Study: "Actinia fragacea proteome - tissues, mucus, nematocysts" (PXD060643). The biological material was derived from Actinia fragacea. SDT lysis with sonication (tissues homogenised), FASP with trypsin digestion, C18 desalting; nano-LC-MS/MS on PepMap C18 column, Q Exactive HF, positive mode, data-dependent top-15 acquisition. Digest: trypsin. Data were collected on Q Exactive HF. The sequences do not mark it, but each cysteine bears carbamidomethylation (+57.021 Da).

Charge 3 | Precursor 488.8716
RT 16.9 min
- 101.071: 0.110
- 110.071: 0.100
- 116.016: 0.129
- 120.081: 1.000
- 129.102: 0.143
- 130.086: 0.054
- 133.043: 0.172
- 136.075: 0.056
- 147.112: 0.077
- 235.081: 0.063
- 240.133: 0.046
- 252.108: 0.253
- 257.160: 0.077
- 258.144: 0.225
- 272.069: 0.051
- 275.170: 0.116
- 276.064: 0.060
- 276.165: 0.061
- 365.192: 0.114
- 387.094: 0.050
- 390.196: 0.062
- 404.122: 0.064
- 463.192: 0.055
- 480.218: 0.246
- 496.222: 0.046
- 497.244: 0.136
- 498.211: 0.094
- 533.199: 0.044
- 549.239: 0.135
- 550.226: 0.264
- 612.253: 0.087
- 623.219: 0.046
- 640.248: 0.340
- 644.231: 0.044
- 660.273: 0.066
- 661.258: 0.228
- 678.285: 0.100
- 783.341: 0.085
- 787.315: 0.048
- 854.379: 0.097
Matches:
#1 NHLDCFQCDQK - 99%
Mods: only the fixed ones; Theoretical neutral mass: 1463.5922 Da; Mass error: +0.5 ppm; Explained intensity: 80%; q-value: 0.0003; Protein match: Uncharacterized protein LOC116303960 (LOC116303960, A0A6P8IT64)
Labelled peaks:
- 101.071: 0.110 [Q immonium]
- 110.071: 0.100 [H immonium]
- 116.016: 0.129 [?]
- 120.081: 1.000 [F immonium]
- 129.102: 0.143 [y1-H2O]
- 130.086: 0.054 [y1-NH3]
- 133.043: 0.172 [C(cam) immonium]
- 136.075: 0.056 [?]
- 147.112: 0.077 [y1]
- 235.081: 0.063 [b2-NH3]
- 240.133: 0.046 [?]
- 252.108: 0.253 [b2]
- 257.160: 0.077 [y2-H2O]
- 258.144: 0.225 [y2-NH3]
- 272.069: 0.051 [?]
- 275.170: 0.116 [y2]
- 276.064: 0.060 [DC internal]
- 276.165: 0.061 [?]
- 365.192: 0.114 [b3]
- 387.094: 0.050 [?]
- 390.196: 0.062 [y3]
- 404.122: 0.064 [QCD internal]
- 463.192: 0.055 [b4-NH3]
- 480.218: 0.246 [b4]
- 496.222: 0.046 [?]
- 497.244: 0.136 [?]
- 498.211: 0.094 [?]
- 533.199: 0.044 [y4-NH3]
- 549.239: 0.135 [?]
- 550.226: 0.264 [y4]
- 612.253: 0.087 [a5]
- 623.219: 0.046 [b5-NH3]
- 640.248: 0.340 [b5]
- 644.231: 0.044 [?]
- 660.273: 0.066 [y5-H2O]
- 661.258: 0.228 [y5-NH3]
- 678.285: 0.100 [y5]
- 783.341: 0.085 [?]
- 787.315: 0.048 [b6]
- 854.379: 0.097 [?]